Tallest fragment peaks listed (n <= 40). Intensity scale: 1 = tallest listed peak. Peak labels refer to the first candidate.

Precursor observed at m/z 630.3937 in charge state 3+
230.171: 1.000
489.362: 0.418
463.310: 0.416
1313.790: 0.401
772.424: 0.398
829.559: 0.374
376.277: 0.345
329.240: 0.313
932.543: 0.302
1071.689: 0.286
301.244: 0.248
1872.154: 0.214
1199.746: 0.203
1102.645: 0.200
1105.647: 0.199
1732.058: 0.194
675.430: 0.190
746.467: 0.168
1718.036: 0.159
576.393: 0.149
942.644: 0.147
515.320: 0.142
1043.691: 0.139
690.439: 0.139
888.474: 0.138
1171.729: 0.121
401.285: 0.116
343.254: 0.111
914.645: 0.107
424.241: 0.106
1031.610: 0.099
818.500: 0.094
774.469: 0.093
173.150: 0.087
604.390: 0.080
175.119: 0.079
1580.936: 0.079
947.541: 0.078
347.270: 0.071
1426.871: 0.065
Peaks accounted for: 376.277 is y1+, 463.310 is y2+, 576.393 is y3+, 690.439 is y4+, 818.500 is y5+, 947.541 is y6+, 343.254 is b1+, 829.559 is b3+, 942.644 is b4+, 1071.689 is b5+, 1199.746 is b6+, 1313.790 is b7+, 1426.871 is b8+, 914.645 is a4+, 1043.691 is a5+, 230.171 is intact tag
What it could be: {"(+229.16)-LK(+229.16)EIEQNLSK(+229.16)": "99%"}
Formula: C76[13C]12H152N17[15N]3O24; Precursor mass error: -0.5 ppm; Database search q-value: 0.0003; Protein: DNA repair protein RAD50 (RAD50, A0A8C0Q7A8); Position in protein: 255-264; Species: Canis lupus; Measured neutral mass: 1888.159 Da

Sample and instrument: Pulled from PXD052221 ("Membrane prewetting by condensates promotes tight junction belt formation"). Species sampled: Canis lupus familiaris. The digesting enzyme was trypsin. For these measurements the instrument was Orbitrap Fusion Lumos.